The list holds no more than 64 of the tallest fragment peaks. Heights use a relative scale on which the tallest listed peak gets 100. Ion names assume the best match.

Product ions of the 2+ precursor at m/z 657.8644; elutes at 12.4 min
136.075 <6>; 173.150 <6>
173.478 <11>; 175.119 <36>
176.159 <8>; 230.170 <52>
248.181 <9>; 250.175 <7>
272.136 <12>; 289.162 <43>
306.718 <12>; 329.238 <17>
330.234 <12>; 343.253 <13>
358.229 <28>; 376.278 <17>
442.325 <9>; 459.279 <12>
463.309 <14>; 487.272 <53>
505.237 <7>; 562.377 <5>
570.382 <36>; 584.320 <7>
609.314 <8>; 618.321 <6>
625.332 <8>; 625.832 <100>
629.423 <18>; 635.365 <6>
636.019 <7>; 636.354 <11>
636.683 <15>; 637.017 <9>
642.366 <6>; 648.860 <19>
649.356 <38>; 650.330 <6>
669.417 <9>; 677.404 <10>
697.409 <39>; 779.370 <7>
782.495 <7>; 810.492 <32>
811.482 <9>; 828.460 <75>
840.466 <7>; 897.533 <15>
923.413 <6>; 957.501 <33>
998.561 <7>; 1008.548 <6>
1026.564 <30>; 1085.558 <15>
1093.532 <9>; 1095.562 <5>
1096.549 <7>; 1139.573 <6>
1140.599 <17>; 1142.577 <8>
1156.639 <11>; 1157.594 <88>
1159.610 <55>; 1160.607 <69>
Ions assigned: y1 +R (175.119); y2 +N (289.162); y4 +SE (505.237); y5 +I (618.321); y7 +PL (828.460); y8 +E (957.501); b1 +(+229.16)-Q (358.229); b2 +E (487.272); b3 +P (584.320); b4 +L (697.409); b5 +I (810.492); b6 +S (897.533); b7 +E (1026.564); y2-NH3 (272.136); b7-H2O (1008.548); a1 (330.234); a2 (459.279); a4 (669.417); a5 (782.495); precursor-H2O^2+ (648.860); precursor-NH3^2+ (649.356); intact tag (230.170)
Likeliest peptide: (+229.16)-QEPLISENR [0.99]
Mods: a TMT 6/10/11-plex tag on the N-terminus; Precursor mass error: +0.0 ppm; Matched intensity: 45%; Bonds covered: 8 of 8; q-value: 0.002

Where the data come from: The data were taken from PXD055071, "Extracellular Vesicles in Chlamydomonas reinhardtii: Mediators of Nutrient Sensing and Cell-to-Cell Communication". This sample is of Chlamydomonas reinhardtii origin. Sample conditions: material: extracellular vesicles from culture medium. enzyme=trypsin. Instrument: Orbitrap Fusion; fragmentation: HCD.